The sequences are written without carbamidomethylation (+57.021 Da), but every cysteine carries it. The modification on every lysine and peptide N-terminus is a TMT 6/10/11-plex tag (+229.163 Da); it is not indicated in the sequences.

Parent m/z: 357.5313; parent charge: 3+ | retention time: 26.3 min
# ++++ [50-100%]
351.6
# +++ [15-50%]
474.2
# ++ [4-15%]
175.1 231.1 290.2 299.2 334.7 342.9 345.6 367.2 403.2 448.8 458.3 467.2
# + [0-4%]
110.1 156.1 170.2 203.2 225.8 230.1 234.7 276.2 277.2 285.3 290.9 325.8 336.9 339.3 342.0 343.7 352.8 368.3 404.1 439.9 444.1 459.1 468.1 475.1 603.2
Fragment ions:
mz,ion
175.1,y1
290.2,y2
403.2,y3
474.2,y4
603.2,y5
367.2,b1
234.7,b2 2+
299.2,b3 2+
334.7,b4 2+
448.8,b6 2+
351.6,parent-H2O 3+
368.3,b1 13C
404.1,y3 13C
475.1,y4 13C
Top candidate: HTEAIDR (confidence 99%)
Calculated mass: 1069.5719 Da
Precursor mass error: +0.1 ppm
Matched intensity: 72%
From protein: Nucleolar pre-ribosomal-associated protein 1 (PAPYR_2787, A0ABQ8UR54)
Residues: 1388-1394
Organism: Paratrimastix pyriformis
Order not fixed by the main ion series: none

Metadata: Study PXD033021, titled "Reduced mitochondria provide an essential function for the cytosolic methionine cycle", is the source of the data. Sample organism: Paratrimastix pyriformis. Recorded for this sample: material: cells; tmt channels: differential centrifugation subcellular fractions (LOPIT). The proteins were cleaved with trypsin. The fragmentation method was CID, and the measurements were made on Orbitrap Fusion. Fragment tolerance: 0.5 m/z.